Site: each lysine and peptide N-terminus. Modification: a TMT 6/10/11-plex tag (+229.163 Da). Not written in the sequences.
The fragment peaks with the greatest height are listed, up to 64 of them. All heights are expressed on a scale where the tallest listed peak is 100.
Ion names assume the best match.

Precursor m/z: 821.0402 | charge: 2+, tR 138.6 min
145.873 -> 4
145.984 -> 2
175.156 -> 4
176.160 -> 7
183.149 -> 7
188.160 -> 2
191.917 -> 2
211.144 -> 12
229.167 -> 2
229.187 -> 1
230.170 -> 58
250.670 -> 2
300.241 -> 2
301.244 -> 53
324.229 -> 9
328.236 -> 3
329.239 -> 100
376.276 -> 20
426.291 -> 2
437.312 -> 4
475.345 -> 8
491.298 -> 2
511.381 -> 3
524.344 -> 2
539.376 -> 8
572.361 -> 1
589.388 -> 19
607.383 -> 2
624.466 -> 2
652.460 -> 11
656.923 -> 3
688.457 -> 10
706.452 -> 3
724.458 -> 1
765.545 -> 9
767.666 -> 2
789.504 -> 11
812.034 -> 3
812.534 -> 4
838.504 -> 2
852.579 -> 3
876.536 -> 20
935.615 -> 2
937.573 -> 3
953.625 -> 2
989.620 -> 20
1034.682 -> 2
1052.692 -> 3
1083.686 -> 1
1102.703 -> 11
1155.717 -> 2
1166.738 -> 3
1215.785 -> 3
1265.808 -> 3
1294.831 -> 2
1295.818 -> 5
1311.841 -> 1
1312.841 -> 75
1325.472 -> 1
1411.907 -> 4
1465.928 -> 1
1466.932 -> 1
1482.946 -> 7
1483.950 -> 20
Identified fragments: 376.276 is y1 +K; 475.345 is y2 +V; 589.388 is y3 +N; 688.457 is y4 +V; 789.504 is y5 +T; 876.536 is y6 +S; 989.620 is y7 +L; 1102.703 is y8 +I; 1215.785 is y9 +I; 1312.841 is y10 +P; 656.923 is y10++; 329.239 is b1 +V; 426.291 is b2 +P; 539.376 is b3 +I; 652.460 is b4 +I; 765.545 is b5 +L; 852.579 is b6 +S; 953.625 is b7 +T; 1052.692 is b8 +V; 1166.738 is b9 +N; 1265.808 is b10 +V; 572.361 is y3-NH3; 1294.831 is y10-H2O; 1295.818 is y10-NH3; 935.615 is b7-H2O; 1034.682 is b8-H2O; 301.244 is a1; 511.381 is a3; 624.466 is a4; 812.034 is prec-H2O++; 812.534 is prec-NH3++; 183.149 is int. PI-CO; 211.144 is int. PI; 324.229 is int. PII; 437.312 is int. PIIL; 524.344 is int. PIILS; 230.170 is tag ion
Suggested sequence: VPIILSTVNVK
Conf.: very strong, 99%
Molecular formula: C71[13C]8H139N15[15N]2O19
Monoisotopic mass: 1640.0642 Da
Intensity explained: 86%
Residues the ladder does not order: none

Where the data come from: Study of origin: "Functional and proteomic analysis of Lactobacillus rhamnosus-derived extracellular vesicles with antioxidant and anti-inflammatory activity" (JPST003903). The sample was prepared from Lacticaseibacillus rhamnosus. Sample details: strain: BS-Pro-8 (KCTC 15876BP); material: bacterial vesicles (extracellular vesicles and cell-derived vesicles, pooled); method: TMT 6-plex, nano-LC C18, Orbitrap Exploris 480; tmt channels: extracellular vesicles and cell-derived vesicles. Proteolytic enzyme: trypsin. The data were collected using HCD fragmentation.